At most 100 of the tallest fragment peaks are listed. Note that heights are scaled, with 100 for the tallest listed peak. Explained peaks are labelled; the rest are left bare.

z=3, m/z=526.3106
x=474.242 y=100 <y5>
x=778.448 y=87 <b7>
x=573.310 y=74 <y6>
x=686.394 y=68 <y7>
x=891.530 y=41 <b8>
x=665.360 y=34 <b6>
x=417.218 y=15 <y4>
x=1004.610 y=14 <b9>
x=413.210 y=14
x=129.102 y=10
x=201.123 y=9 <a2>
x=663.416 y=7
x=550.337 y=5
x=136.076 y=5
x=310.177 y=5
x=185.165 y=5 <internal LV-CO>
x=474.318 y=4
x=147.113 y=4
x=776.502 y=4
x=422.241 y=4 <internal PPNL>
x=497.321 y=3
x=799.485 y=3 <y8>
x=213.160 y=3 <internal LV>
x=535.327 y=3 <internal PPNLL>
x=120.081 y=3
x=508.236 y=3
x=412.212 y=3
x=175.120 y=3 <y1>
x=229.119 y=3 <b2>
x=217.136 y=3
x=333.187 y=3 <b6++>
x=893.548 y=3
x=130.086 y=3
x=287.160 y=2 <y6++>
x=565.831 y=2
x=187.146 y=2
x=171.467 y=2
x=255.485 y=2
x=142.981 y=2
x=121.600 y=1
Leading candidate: DLKPPNLLLVGGGQR
Match confidence: 99%
Calculated monoisotopic mass: 1575.9097 Da | Precursor error: +0.2 ppm | Matched intensity: 84% | Backbone bonds with an ion: 8 of 14 | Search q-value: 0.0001 | Measured neutral mass: 1575.910 Da | Order not shown by the fragments: D1-L2, K3-N6, G12-Q14

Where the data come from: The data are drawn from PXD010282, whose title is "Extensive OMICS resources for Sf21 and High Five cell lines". Species in the dataset: Spodoptera frugiperda and Trichoplusia ni. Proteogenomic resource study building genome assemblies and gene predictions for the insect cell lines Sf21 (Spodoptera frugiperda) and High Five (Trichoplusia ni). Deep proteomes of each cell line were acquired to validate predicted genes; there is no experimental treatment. Experimental condition: strain: High Five; material: cells; extract: tryptic peptides, high pH reversed-phase prefractionated; method: MaxQuant Andromeda peak list, HCD FTMS. Proteins were cut into peptides with trypsin. Processing: isotope clusters collapsed and converted to charge 1; other peaks left as measured.